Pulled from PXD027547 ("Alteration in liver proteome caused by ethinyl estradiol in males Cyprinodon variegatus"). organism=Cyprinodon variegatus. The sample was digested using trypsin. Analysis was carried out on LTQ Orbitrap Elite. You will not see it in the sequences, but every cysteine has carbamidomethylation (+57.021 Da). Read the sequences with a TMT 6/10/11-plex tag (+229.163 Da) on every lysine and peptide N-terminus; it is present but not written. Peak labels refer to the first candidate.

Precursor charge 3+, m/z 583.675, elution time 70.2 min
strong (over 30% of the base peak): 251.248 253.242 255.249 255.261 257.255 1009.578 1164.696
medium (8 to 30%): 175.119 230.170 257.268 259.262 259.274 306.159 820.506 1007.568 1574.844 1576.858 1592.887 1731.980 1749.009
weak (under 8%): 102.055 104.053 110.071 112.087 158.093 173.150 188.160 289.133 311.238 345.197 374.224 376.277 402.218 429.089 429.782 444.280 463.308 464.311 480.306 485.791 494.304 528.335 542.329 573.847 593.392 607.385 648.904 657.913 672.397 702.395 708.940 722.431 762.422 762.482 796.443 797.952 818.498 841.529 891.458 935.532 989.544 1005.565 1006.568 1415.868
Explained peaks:
y_1: 175.119
y_2: 306.159
y_6: 762.422
y_7: 891.458
b_3++: 429.782
b_4++: 494.304
b_6++: 607.385
b_7++: 657.913
b_8++: 722.431
y_1-NH3: 158.093
y_2-NH3: 289.133
b_3-NH3: 841.529
b_4-NH3++: 485.791
b_5-NH3++: 542.329
b_7-H2O++: 648.904
precursor: 1749.009
immonium E: 102.055
immonium M: 104.053
immonium R-NH3: 112.087
tag ion: 230.170
Sequences that fit:
#1 KRDEILTEMR - fairly confident
Molecular formula: C69[13C]8H135N19[15N]2O22S
Explained intensity: 16%
Cleavages seen: 6 of 9
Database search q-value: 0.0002
From protein: APOBEC1 complementation factor (A0A3Q2CSH6)
Residues: 149-158
Organism: Cyprinodon variegatus
Neutral mass: 1748.003 Da
Residues whose order the peaks leave open: K1-D3